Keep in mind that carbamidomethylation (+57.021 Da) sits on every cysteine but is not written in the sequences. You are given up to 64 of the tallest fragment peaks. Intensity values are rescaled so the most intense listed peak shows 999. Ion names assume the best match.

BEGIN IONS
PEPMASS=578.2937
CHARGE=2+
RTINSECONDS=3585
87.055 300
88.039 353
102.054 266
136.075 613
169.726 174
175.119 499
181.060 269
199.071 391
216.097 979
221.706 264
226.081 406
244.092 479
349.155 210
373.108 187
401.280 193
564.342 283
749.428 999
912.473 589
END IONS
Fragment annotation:
mz,ion
175.119,y1
401.280,y3
564.342,y4
749.428,y6
244.092,b2
226.081,b2-H2O
87.055,a1
216.097,a2
102.054,E immonium
136.075,Y immonium
Peptide: NEYGQYLLR, 99%
Theoretical neutral mass: 1154.5720 Da
Share of listed intensity explained: 67%
Protein: Glucose-1-phosphate thymidylyltransferase (cps2L, Q9ZIH6)
Protein's organism: Streptococcus pneumoniae
Residues whose order the peaks leave open: N1-E2, G4-Q5

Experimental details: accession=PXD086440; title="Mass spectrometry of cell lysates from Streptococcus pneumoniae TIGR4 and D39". The study covers Streptococcus pneumoniae TIGR4 and Streptococcus pneumoniae D39. Recorded for this sample: strain: D39; genotype: wild type; material: cell lysate; extract: size-exclusion fractions 4-5, >10 kDa, SDS-PAGE band. Protease for the digest: trypsin. Data acquired on Q Exactive HF.